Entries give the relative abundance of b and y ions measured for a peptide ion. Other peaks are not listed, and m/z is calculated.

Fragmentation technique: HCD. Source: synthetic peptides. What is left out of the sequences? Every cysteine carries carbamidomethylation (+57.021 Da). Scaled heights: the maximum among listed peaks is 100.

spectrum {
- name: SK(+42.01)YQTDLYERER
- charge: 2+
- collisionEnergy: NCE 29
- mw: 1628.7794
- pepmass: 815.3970
Product m/z | I | ion
---: | ---: | ---:
175.119 | 53 | y1+
258.145 | 100 | b2+
304.162 | 10 | y2+
421.208 | 40 | b3+
433.230 | 71 | y6++
460.263 | 25 | y3+
490.743 | 4 | y7++
541.267 | 3 | y8++
549.267 | 9 | b4+
589.305 | 3 | y4+
605.297 | 9 | y9++
650.314 | 4 | b5+
686.828 | 22 | y10++
752.369 | 3 | y5+
765.341 | 17 | b6+
865.453 | 68 | y6+
980.480 | 5 | y7+
1081.527 | 10 | y8+
1209.586 | 8 | y9+
1326.632 | 3 | b10+
1372.649 | 5 | y10+
1455.675 | 16 | b11+
}

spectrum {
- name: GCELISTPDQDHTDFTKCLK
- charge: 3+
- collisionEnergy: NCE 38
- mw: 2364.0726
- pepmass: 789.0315
Product m/z | I | ion
---: | ---: | ---:
147.113 | 22 | y1+
218.059 | 100 | b2+
260.197 | 21 | y2+
347.102 | 94 | b3+
420.228 | 47 | y3+
460.186 | 28 | b4+
548.323 | 15 | y4+
575.290 | 8 | y9++
632.803 | 2 | y10++
649.370 | 9 | y5+
696.832 | 8 | y11++
754.346 | 12 | y12++
796.439 | 17 | y6+
802.872 | 42 | y13++
853.396 | 9 | y14++
896.912 | 8 | y15++
911.466 | 10 | y7+
953.454 | 4 | y16++
1012.513 | 22 | y8+
1149.572 | 18 | y9+
1264.599 | 9 | y10+
1604.737 | 6 | y13+
}

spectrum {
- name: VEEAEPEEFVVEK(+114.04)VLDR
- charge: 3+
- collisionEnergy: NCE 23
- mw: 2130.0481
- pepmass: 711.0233
Product m/z | I | ion
---: | ---: | ---:
175.119 | 6 | y1+
229.118 | 52 | b2+
290.146 | 7 | y2+
358.161 | 16 | b3+
372.722 | 2 | y5++
403.230 | 4 | y3+
429.198 | 10 | b4+
437.243 | 1 | y6++
486.777 | 6 | y7++
502.298 | 5 | y4+
558.241 | 18 | b5+
609.846 | 4 | y9++
674.367 | 1 | y10++
738.888 | 1 | y11++
744.436 | 4 | y5+
787.415 | 100 | y12++
851.936 | 20 | y13++
873.479 | 8 | y6+
887.455 | 30 | y14++
913.379 | 3 | b8+
921.462 | 2 | b15++
951.976 | 89 | y15++
972.547 | 9 | y7+
978.975 | 2 | b16++
1016.497 | 12 | y16++
1060.447 | 4 | b9+
1071.616 | 4 | y8+
1159.515 | 2 | b10+
1218.684 | 3 | y9+
1573.822 | 1 | y12+
}

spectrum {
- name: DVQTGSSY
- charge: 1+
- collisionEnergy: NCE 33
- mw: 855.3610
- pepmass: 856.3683
Product m/z | I | ion
---: | ---: | ---:
182.081 | 17 | y1+
215.103 | 75 | b2+
269.113 | 56 | y2+
343.161 | 100 | b3+
356.145 | 27 | y3+
444.209 | 42 | b4+
501.230 | 19 | b5+
514.214 | 28 | y5+
588.262 | 19 | b6+
642.273 | 11 | y6+
}

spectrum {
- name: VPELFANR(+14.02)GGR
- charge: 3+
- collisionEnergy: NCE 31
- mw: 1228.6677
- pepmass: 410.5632
Product m/z | I | ion
---: | ---: | ---:
175.119 | 3 | y1+
197.128 | 3 | b2+
287.164 | 1 | y5++
289.162 | 3 | y3+
322.683 | 7 | y6++
326.171 | 1 | b3+
396.217 | 23 | y7++
452.759 | 85 | y8++
517.281 | 100 | y9++
565.807 | 63 | y10++
}

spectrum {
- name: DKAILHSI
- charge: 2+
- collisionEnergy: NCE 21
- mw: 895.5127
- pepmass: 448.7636
Product m/z | I | ion
---: | ---: | ---:
132.102 | 3 | y1+
219.134 | 39 | y2+
244.129 | 46 | b2+
315.166 | 20 | b3+
339.700 | 30 | b6++
356.193 | 26 | y3+
383.216 | 62 | b7++
391.250 | 73 | y7++
428.250 | 24 | b4+
469.277 | 36 | y4+
541.334 | 11 | b5+
582.361 | 34 | y5+
653.398 | 100 | y6+
678.393 | 28 | b6+
765.425 | 3 | b7+
}

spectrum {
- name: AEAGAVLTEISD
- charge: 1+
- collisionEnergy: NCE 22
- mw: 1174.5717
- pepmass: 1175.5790
Product m/z | I | ion
---: | ---: | ---:
272.124 | 2 | b3+
334.161 | 1 | y3+
400.183 | 5 | b5+
499.251 | 24 | b6+
564.251 | 4 | y5+
612.335 | 43 | b7+
677.335 | 23 | y6+
713.383 | 25 | b8+
776.404 | 7 | y7+
842.425 | 75 | b9+
904.462 | 3 | y9+
955.509 | 100 | b10+
975.499 | 6 | y10+
1042.542 | 31 | b11+
}

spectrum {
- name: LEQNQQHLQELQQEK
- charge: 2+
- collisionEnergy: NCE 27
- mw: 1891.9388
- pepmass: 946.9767
Product m/z | I | ion
---: | ---: | ---:
147.113 | 16 | y1+
243.134 | 11 | b2+
276.155 | 42 | y2+
371.193 | 16 | b3+
404.214 | 55 | y3+
485.235 | 13 | b4+
532.273 | 68 | y4+
613.294 | 39 | b5+
624.802 | 16 | b10++
645.357 | 63 | y5+
681.344 | 8 | b11++
704.863 | 8 | y11++
741.353 | 32 | b6+
745.373 | 18 | b12++
761.884 | 42 | y12++
774.399 | 58 | y6+
809.403 | 34 | b13++
825.913 | 92 | y13++
873.924 | 34 | b14++
878.411 | 63 | b7+
890.435 | 29 | y14++
902.458 | 68 | y7+
991.496 | 50 | b8+
1015.542 | 74 | y8+
1119.554 | 55 | b9+
1152.601 | 100 | y9+
1248.597 | 47 | b10+
1280.659 | 39 | y10+
1361.681 | 58 | b11+
1408.718 | 18 | y11+
1489.739 | 47 | b12+
1522.761 | 8 | y12+
1617.798 | 24 | b13+
}

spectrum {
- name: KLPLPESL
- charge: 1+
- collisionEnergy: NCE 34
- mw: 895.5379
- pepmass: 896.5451
Product m/z | I | ion
---: | ---: | ---:
219.134 | 3 | y2+
242.186 | 4 | b2+
339.239 | 2 | b3+
348.177 | 2 | y3+
445.229 | 100 | y4+
452.323 | 13 | b4+
558.313 | 6 | y5+
655.366 | 25 | y6+
678.419 | 1 | b6+
765.451 | 2 | b7+
768.450 | 5 | y7+
}

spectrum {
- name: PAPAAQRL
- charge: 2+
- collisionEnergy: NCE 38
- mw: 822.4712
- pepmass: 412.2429
Product m/z | I | ion
---: | ---: | ---:
132.102 | 5 | y1+
169.097 | 100 | b2+
288.203 | 5 | y2+
328.198 | 8 | y6++
416.262 | 14 | y3+
487.299 | 48 | y4+
558.336 | 8 | y5+
655.389 | 92 | y6+
}

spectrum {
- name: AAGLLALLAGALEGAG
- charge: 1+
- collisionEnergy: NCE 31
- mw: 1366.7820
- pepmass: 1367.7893
Product m/z | I | ion
---: | ---: | ---:
200.103 | 4 | b3+
313.187 | 24 | b4+
333.140 | 2 | y4+
426.271 | 48 | b5+
446.225 | 3 | y5+
497.308 | 89 | b6+
517.262 | 1 | y6+
574.283 | 1 | y7+
610.392 | 100 | b7+
645.320 | 2 | y8+
723.476 | 42 | b8+
758.404 | 3 | y9+
794.513 | 19 | b9+
851.535 | 30 | b10+
922.572 | 20 | b11+
1035.656 | 3 | b12+
}

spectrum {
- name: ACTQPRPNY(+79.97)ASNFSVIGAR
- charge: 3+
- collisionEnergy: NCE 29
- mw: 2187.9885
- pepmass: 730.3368
Product m/z | I | ion
---: | ---: | ---:
175.119 | 3 | y1+
232.075 | 41 | b2+
303.178 | 14 | y3+
333.123 | 4 | b3+
416.262 | 23 | y4+
461.181 | 3 | b4+
515.330 | 18 | y5+
584.734 | 9 | b9++
602.362 | 54 | y6+
714.335 | 8 | b6+
720.790 | 7 | b12++
738.338 | 6 | y13++
749.430 | 28 | y7+
794.324 | 6 | b13++
863.473 | 14 | y8+
864.914 | 100 | y15++
950.505 | 21 | y9+
979.468 | 89 | y17++
1021.543 | 3 | y10+
1239.498 | 3 | b10+
1326.530 | 2 | b11+
1440.573 | 3 | b12+
}

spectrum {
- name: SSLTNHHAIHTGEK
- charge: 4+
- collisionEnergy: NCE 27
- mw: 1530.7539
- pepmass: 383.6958
Product m/z | I | ion
---: | ---: | ---:
147.113 | 27 | y1+
175.071 | 40 | b2+
217.616 | 2 | y4++
276.155 | 5 | y2+
286.145 | 25 | y5++
288.155 | 2 | b3+
298.159 | 3 | y8+++
333.177 | 22 | y3+
342.687 | 4 | y6++
343.846 | 5 | y9+++
378.206 | 6 | y7++
381.860 | 12 | y10+++
415.543 | 59 | y11+++
419.543 | 3 | b12+++
434.225 | 46 | y4+
446.735 | 43 | y8++
453.237 | 44 | y12+++
482.248 | 15 | y13+++
515.265 | 42 | y9++
571.283 | 36 | y5+
572.286 | 38 | y10++
622.810 | 100 | y11++
628.810 | 2 | b12++
679.352 | 6 | y12++
684.367 | 18 | y6+
755.405 | 30 | y7+
892.464 | 29 | y8+
1029.522 | 2 | y9+
}

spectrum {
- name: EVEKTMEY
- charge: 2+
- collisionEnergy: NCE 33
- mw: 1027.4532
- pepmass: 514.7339
Product m/z | I | ion
---: | ---: | ---:
182.081 | 100 | y1+
229.118 | 7 | b2+
311.124 | 6 | y2+
358.161 | 2 | b3+
442.164 | 2 | y3+
486.256 | 3 | b4+
543.212 | 4 | y4+
587.304 | 4 | b5+
671.307 | 15 | y5+
718.344 | 4 | b6+
800.349 | 20 | y6+
847.387 | 3 | b7+
899.418 | 1 | y7+
}